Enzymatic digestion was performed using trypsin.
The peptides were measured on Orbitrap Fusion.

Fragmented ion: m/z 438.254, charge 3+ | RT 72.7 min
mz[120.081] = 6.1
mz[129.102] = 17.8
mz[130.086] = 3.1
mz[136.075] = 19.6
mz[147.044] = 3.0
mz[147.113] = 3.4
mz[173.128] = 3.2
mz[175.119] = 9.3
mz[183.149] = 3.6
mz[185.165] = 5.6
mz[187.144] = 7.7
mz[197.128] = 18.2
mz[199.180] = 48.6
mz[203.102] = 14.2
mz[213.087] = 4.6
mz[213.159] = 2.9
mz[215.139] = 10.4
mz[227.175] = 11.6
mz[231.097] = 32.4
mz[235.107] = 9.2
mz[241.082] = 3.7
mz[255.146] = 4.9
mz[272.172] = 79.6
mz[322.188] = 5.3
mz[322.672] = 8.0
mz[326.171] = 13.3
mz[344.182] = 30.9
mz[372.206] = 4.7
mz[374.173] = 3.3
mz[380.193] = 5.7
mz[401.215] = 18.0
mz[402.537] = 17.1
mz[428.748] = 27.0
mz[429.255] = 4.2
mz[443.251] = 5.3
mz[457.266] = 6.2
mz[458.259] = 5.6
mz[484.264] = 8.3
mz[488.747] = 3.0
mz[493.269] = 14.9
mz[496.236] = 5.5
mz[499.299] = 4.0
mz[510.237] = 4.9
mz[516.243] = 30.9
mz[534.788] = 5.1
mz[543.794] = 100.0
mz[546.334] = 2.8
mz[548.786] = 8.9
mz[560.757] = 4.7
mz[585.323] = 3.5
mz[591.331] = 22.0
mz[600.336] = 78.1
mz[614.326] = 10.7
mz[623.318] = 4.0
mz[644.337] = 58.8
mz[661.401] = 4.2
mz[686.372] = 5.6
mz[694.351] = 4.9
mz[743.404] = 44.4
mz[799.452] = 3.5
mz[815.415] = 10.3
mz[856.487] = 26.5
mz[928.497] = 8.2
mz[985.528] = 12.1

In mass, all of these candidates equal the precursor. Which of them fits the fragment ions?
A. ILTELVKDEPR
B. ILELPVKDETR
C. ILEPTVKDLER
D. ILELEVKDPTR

ILTELVKDEPR, labeled A.

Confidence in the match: almost certain
Ions assigned:
* 175.12 = y1
* 272.17 = y2
* 401.22 = y3
* 516.24 = y4
* 644.34 = y5
* 322.67 = y5++
* 743.40 = y6
* 372.21 = y6++
* 856.49 = y7
* 428.75 = y7++
* 985.53 = y8
* 493.27 = y8++
* 543.79 = y9++
* 600.34 = y10++
* 227.18 = b2
* 457.27 = b4
* 255.15 = y2-NH3
* 484.26 = y8-H2O++
* 534.79 = y9-H2O++
* 591.33 = y10-H2O++
* 199.18 = a2
* 185.17 = int. LV-CO
* 187.14 = int. LT-CO
* 197.13 = int. LT-H2O
* 203.10 = int. TE-CO
* 213.09 = int. TE-H2O
* 213.16 = int. LV
* 215.14 = int. LT
* 231.10 = int. TE
* 326.17 = int. LTE-H2O
* 344.18 = int. LTE
* 443.25 = int. TELV